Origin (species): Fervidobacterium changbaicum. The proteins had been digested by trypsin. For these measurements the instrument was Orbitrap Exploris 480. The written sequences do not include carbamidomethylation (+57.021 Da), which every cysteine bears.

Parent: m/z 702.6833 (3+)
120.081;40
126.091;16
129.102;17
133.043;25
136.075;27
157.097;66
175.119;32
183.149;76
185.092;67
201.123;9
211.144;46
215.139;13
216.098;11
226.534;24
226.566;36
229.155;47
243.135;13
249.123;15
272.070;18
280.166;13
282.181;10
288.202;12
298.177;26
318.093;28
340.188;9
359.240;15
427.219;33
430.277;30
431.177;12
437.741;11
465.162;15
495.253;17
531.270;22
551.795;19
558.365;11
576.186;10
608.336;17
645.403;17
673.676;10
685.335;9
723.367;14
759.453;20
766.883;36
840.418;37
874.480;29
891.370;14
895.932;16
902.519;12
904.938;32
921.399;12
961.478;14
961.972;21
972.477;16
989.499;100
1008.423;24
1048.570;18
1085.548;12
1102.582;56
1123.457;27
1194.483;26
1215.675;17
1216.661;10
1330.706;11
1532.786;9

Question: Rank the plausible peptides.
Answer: SPIEFSDDLLDDNSKAALR, confident

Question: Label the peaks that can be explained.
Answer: {"120.081": "F immonium", "157.097": "a2", "175.119": "y1", "183.149": "PI-CO internal", "185.092": "b2", "211.144": "PI internal", "215.139": "IE-CO internal", "243.135": "IE internal", "280.166": "b3-H2O", "288.202": "y2", "298.177": "b3", "318.093": "SDD internal", "340.188": "PIE internal", "359.240": "y3", "427.219": "b4", "430.277": "y4", "431.177": "SDDL internal", "437.741": "y8++", "465.162": "FSDD internal", "495.253": "y9++", "551.795": "y10++", "558.365": "y5", "608.336": "y11++", "645.403": "y6", "673.676": "y18+++", "723.367": "y13++", "759.453": "y7", "766.883": "y14++", "840.418": "y15++", "874.480": "y8", "891.370": "b8", "895.932": "y16-H2O++", "904.938": "y16++", "961.478": "y17++", "961.972": "y17++ isotope", "972.477": "y9-NH3", "989.499": "y9", "1085.548": "y10-NH3", "1102.582": "y10", "1215.675": "y11", "1330.706": "y12"}